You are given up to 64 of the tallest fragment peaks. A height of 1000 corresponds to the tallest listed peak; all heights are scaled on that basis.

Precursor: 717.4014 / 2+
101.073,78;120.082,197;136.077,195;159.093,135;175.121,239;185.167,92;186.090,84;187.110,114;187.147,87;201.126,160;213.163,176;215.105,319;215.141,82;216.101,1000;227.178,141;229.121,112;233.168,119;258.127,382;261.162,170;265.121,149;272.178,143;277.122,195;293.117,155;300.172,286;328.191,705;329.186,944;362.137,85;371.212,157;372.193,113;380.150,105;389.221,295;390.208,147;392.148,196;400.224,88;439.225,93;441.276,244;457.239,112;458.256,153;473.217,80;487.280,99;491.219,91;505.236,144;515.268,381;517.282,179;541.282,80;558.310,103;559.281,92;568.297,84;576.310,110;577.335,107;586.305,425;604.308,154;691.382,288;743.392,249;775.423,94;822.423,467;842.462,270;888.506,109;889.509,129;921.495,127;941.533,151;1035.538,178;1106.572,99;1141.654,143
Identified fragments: 175.12 y1; 577.34 y5; 691.38 y6; 822.42 y7; 921.50 y8; 1035.54 y9; 1106.57 y10; 215.14 b2; 187.15 a2
Likeliest peptide: LTLANVMNSTLTR
ID confidence: 90%
Modifications: none
Formula: C60H108N18O20S
Theoretical neutral mass: 1432.7708 Da
Precursor mass error: +12.2 ppm
Explained intensity: 13%
Bonds covered: 8 of 12
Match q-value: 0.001
Observed mass: 1432.788 Da
Peptide ends: one end was not made by the enzyme
Residues the ladder does not order: L1-T2, S9-T12

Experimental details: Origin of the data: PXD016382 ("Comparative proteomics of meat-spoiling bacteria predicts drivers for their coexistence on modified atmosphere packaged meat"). Sample details: material: bacterial cells; medium: meat simulation medium; time: exponential growth phase. The sample was digested using trypsin. Spectra were recorded on Q Exactive HF-X using HCD fragmentation.